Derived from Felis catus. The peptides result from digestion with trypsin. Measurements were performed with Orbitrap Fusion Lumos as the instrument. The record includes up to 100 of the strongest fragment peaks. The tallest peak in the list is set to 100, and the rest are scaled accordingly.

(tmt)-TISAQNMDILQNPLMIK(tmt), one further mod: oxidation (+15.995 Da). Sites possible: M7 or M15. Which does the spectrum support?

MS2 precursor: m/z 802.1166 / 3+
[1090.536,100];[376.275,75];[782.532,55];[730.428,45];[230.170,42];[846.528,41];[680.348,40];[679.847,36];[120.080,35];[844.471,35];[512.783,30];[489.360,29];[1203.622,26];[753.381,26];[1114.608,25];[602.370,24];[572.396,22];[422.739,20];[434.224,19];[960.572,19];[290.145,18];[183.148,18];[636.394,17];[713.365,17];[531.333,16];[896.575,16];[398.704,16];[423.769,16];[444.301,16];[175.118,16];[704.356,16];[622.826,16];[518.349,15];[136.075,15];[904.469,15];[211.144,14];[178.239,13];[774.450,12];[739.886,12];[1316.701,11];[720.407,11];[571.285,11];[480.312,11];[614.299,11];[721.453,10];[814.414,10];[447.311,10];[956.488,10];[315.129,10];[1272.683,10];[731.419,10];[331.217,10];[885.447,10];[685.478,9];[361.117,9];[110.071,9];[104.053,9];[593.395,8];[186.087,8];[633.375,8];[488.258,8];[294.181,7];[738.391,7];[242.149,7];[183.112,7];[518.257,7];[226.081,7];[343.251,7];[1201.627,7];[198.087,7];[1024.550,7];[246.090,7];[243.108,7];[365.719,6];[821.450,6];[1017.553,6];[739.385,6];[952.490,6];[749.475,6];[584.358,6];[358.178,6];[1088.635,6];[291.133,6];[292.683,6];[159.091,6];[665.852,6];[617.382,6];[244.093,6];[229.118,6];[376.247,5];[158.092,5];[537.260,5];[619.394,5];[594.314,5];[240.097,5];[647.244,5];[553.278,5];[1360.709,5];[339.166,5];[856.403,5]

The site of modification is M15; the peptide is (tmt)-TISAQNMDILQNPLM(ox)IK(tmt). Compatible with y5 at 846.528, b8 at 1090.536 and b9 at 1203.622: M15. Not compatible: M7.

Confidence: firm
Assigned peaks:
104.053,Imm-M
230.170,tag ion
331.217,b1
358.178,internal PLM(ox)
361.117,internal NMD
376.275,y1
423.769,y5 2+
444.301,b2
489.360,y2
531.333,b3
572.396,y3-CH4SO
584.358,b4-H2O
602.370,b4
636.394,y3
685.478,y4-CH4SO
730.428,b5
731.419,b5 M+1
749.475,y4
782.532,y5-CH4SO
844.471,b6
846.528,y5
896.575,y6-CH4SO
960.572,y6
1088.635,y7
1090.536,b8
1203.622,b9
1316.701,b10